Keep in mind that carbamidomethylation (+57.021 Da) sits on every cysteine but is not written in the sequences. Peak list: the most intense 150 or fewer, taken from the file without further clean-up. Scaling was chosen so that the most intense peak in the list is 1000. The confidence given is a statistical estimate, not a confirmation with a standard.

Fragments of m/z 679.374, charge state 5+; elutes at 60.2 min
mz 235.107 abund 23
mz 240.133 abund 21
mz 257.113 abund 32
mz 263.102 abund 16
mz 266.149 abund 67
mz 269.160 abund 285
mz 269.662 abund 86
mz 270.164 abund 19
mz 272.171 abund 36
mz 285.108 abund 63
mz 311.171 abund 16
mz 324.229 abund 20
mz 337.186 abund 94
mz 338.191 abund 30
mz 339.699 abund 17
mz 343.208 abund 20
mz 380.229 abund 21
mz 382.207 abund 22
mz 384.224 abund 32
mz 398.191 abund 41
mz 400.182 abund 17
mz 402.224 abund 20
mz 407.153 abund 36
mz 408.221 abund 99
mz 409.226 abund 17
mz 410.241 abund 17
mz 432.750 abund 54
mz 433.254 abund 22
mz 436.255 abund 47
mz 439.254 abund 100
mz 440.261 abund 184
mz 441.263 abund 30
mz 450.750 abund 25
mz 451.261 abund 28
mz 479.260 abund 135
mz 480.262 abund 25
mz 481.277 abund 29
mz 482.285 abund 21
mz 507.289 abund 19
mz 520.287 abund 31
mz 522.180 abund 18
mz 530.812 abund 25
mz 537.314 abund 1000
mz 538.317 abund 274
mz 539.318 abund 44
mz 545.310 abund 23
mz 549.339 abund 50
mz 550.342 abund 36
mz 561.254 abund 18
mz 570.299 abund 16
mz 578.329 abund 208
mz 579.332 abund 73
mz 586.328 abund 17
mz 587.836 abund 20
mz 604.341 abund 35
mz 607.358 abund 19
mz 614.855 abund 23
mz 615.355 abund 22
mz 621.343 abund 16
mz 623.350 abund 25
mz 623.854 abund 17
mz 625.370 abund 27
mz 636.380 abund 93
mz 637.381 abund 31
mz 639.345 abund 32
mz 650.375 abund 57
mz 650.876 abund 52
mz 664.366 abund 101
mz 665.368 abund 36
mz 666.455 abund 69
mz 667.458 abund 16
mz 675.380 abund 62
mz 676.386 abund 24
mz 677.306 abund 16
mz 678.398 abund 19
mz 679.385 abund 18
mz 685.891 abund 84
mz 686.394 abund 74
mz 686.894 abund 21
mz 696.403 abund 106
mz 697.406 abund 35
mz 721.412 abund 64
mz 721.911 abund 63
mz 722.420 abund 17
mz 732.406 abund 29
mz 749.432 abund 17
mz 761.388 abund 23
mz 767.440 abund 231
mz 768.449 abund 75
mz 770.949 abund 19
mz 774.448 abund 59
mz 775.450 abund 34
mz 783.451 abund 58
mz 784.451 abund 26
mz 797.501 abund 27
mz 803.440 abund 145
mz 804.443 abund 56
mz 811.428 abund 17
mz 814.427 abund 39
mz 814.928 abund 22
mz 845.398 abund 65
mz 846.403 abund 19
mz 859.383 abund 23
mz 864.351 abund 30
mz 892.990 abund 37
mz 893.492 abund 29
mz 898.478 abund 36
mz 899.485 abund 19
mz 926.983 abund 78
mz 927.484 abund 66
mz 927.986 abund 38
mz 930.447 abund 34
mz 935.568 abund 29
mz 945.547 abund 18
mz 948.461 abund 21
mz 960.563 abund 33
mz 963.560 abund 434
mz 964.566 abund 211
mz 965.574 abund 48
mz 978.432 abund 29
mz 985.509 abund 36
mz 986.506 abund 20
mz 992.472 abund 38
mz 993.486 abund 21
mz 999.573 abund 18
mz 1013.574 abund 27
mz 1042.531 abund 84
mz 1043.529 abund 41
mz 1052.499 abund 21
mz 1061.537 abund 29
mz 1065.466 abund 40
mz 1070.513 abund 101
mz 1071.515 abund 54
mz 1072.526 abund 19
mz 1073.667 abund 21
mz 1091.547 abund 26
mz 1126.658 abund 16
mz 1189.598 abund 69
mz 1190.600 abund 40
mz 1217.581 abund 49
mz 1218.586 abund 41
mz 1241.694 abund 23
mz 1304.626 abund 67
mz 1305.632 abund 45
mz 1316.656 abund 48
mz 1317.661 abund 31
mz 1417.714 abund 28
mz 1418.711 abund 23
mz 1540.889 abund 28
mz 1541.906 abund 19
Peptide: KPAAGLSAAPVPPAAAAVPGAPLLDFGSDFVPPAPR [99%]
PTMs: none
Calculated monoisotopic mass: 3391.8292 Da
Intensity explained: 70%
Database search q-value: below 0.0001
Taxon: Canis lupus
Precursor neutral mass: 3391.834 Da
Order taken from the database: K1-S7, P13-A14, P19-A21, P22-L23, P35-R36
Assignments: y2 = 272.171; y3 = 343.208; y4 = 440.261; y5 = 537.314; y5²⁺ = 269.160; y6 = 636.380; y7 = 783.451; y8 = 898.478; y9 = 985.509; y10 = 1042.531; y11 = 1189.598; y12 = 1304.626; y13 = 1417.714; y15²⁺ = 814.427; y18²⁺ = 926.983; b7 = 625.370; b8 = 696.403; b9 = 767.440; b9²⁺ = 384.224; b10²⁺ = 432.750; b11 = 963.560; b12²⁺ = 530.812; b14²⁺ = 614.855; b15²⁺ = 650.375; b16²⁺ = 685.891; b17²⁺ = 721.412; b18 = 1540.889; b18²⁺ = 770.949; y5-NH3 = 520.287; b5-NH3 = 408.221; b7-H2O = 607.358; b8-H2O²⁺ = 339.699; b9-H2O = 749.432; b11-H2O = 945.547; a11 = 935.568; int DF-CO = 235.107; int PAA = 240.133; int DF = 263.102; int PPA = 266.149; int PAAA = 311.171; int PLL = 324.229; int PPAA = 337.186; int PAAAA = 382.207; int DFGS = 407.153; int PAAGL = 410.241; int PGAPL = 436.255; int PLLD = 439.254; int PPAAAA = 479.260; int PAAAAV = 481.277; int PGAPLL = 549.339; y5²⁺ 13C = 269.662; y5²⁺ 13C2 = 270.164; int PPAA 13C = 338.191; b5-NH3 13C = 409.226; b10²⁺ 13C = 433.254; y4 13C = 441.263; int PPAAAA 13C = 480.262; y5 13C = 538.317; y5 13C2 = 539.318; int PGAPLL 13C = 550.342; b14²⁺ 13C = 615.355; y6 13C = 637.381; b15²⁺ 13C = 650.876; b16²⁺ 13C = 686.394; b16²⁺ 13C2 = 686.894; b8 13C = 697.406; b17²⁺ 13C = 721.911; b17²⁺ 13C2 = 722.420; b9 13C = 768.449; y7 13C = 784.451; y15²⁺ 13C = 814.928; y8 13C = 899.485; y18²⁺ 13C = 927.484; y18²⁺ 13C2 = 927.986; b11 13C = 964.566; b11 13C2 = 965.574; y9 13C = 986.506; y10 13C = 1043.529; y11 13C = 1190.600; y12 13C = 1305.632; y13 13C = 1418.711

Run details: This sample is of Canis lupus lupus origin. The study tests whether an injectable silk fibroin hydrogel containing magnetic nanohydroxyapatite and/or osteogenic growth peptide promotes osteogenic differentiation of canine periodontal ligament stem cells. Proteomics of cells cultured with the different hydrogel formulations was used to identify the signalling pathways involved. Conditions of this sample: material: periodontal ligament stem cells. Digest: trypsin. These spectra were measured on Q Exactive.